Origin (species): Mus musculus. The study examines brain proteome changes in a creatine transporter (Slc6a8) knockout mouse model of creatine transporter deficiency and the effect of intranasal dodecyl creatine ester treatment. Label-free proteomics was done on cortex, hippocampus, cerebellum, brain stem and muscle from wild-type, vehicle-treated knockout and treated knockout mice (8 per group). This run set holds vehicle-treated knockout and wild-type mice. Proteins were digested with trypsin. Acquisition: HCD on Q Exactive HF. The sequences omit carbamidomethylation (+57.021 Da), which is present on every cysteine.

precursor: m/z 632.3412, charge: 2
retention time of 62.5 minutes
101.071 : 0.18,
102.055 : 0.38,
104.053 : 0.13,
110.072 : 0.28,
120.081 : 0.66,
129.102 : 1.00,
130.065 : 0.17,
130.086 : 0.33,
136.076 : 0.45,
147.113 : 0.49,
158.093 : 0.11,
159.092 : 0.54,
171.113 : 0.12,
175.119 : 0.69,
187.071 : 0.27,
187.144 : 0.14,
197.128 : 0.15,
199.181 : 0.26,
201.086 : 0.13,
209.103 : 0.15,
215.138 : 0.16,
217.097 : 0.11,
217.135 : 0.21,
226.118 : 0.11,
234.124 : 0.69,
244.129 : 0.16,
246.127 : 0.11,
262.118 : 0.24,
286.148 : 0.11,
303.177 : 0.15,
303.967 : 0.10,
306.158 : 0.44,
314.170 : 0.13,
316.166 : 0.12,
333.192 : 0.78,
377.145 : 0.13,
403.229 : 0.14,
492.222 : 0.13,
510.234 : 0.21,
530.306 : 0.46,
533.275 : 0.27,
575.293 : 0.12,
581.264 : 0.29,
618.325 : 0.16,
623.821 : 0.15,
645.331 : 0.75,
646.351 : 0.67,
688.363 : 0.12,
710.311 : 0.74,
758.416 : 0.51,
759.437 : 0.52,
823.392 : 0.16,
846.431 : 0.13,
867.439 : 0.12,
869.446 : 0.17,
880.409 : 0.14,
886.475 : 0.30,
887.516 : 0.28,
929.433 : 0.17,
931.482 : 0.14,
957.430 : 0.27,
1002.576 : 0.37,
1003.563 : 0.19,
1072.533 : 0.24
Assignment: NFDKILAEWK
ID confidence: very strong
Other possibilities: -
Mods: none | Chemical formula: C60H90N14O16 | Monoisotopic mass: 1262.6659 Da | Precursor error: +1.5 ppm | Backbone bonds with an ion: 7 of 9 | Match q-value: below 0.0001
Peak identities: {"147.113": "y1", "333.192": "y2", "533.275": "y4", "646.351": "y5", "759.437": "y6", "1002.576": "y8", "262.118": "b2", "377.145": "b3", "618.325": "b5", "931.482": "b8", "129.102": "y1-H2O", "130.086": "y1-NH3", "316.166": "y2-NH3", "234.124": "a2", "623.821": "precursor-NH3^2", "314.170": "int(LAE)", "102.055": "E immonium", "120.081": "F immonium", "159.092": "W immonium"}
Apparently also in the isolation window: HADSVAELGEQIDNLQR [z=3] - y1 175.119, b2 209.103, y2 303.177, b5 510.234, y4 530.306, b6 581.264, y5 645.331, b7 710.311, y6 758.416, b8 823.392, b9 880.409, y7 886.475, y9 1072.533